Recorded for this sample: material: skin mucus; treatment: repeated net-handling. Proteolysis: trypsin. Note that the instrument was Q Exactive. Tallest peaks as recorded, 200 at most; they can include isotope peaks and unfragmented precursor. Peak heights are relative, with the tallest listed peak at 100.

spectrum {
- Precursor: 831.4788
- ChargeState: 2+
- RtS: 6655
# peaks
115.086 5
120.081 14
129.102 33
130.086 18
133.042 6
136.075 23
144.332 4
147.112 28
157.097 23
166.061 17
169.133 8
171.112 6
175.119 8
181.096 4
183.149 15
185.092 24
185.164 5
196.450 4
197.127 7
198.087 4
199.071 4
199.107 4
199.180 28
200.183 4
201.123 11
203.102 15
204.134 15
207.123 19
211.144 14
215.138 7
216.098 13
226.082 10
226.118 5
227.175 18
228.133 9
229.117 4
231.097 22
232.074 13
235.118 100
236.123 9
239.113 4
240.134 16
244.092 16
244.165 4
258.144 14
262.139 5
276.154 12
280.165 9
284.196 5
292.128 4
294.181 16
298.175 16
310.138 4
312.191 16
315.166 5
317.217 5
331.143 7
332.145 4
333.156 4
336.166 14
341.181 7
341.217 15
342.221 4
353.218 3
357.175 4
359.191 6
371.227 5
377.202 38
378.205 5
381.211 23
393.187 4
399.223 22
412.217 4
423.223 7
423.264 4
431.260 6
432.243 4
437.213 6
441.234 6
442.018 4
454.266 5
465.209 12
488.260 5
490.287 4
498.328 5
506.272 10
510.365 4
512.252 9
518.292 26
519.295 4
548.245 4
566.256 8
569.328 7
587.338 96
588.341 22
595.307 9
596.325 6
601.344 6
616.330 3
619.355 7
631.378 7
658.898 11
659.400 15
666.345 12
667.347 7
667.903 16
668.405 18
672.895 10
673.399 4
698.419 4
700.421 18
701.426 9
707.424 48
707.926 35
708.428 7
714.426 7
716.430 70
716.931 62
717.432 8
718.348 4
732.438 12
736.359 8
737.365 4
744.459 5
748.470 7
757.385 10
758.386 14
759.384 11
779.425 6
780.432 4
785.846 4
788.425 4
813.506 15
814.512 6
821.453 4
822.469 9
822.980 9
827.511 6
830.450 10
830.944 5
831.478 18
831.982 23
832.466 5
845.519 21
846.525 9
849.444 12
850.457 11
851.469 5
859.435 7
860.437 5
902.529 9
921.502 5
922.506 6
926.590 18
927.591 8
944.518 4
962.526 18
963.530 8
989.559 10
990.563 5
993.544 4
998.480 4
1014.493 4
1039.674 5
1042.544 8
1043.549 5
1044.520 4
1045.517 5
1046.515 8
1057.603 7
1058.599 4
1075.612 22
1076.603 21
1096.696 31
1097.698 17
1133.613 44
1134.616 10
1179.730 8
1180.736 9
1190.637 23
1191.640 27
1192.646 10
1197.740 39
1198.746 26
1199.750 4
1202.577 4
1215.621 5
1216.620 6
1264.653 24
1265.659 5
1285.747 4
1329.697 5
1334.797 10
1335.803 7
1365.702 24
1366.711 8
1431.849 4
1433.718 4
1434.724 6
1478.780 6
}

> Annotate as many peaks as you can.
147.112 y1, 276.154 y2, 377.202 y3, 490.287 y4, 587.338 y5, 700.421 y6, 813.506 y7, 926.590 y8, 1039.674 y9, 1096.696 y10, 1197.740 y11, 1334.797 y12, 667.903 y12^2, 1431.849 y13, 716.430 y13^2, 231.097 b2, 465.209 b4, 566.256 b5, 736.359 b7, 849.444 b8, 962.526 b9, 1075.612 b10, 1285.747 b12, 129.102 y1-H2O, 130.086 y1-NH3, 258.144 y2-H2O, 359.191 y3-H2O, 569.328 y5-H2O, 1179.730 y11-H2O, 658.898 y12-H2O^2, 707.424 y13-H2O^2, 310.138 b3-H2O, 548.245 b5-H2O, 718.348 b7-H2O, 944.518 b9-H2O, 1057.603 b10-H2O, 203.102 a2, 437.213 a4, 821.453 a8, 822.469 prec-H2O^2, 831.478 prec^2, 284.196 int. GLL, 294.181 int. PIT-H2O, 312.191 int. PIT, 336.166 int. PHT, 393.187 int. PHTG, 441.234 int. PITE, 506.272 int. PHTGL, 619.355 int. PHTGLL, 378.205 y3 isotope, 588.341 y5 isotope, 659.400 y12-H2O^2 isotope, 668.405 y12^2 isotope, 701.426 y6 isotope, 707.926 y13-H2O^2 isotope, 708.428 y13-H2O^2 2nd isotope, 716.931 y13^2 isotope, 717.432 y13^2 2nd isotope, 737.365 b7 isotope, 814.512 y7 isotope, 831.982 prec^2 isotope, 927.591 y8 isotope, 963.530 b9 isotope, 1058.599 b10-H2O isotope, 1097.698 y10 isotope, 1180.736 y11-H2O isotope, 1198.746 y11 isotope, 1199.750 y11 2nd isotope, 1335.803 y12 isotope

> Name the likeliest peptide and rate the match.
TEPHTGLLLLPITEK (prob. 99%)

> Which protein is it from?
Desmoplakin b (LOC115591463, A0A671W225), residues 2165 to 2179.

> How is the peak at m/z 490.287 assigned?
At m/z 490.287: y4, corresponding to the last 4 residues (ITEK), charge 1+.

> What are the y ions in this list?
y1, y2, y3, y4, y5, y6, y7, y8, y9, y10, y11, y12 and y13.

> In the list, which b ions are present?
b2, b4, b5, b7, b8, b9, b10 and b12.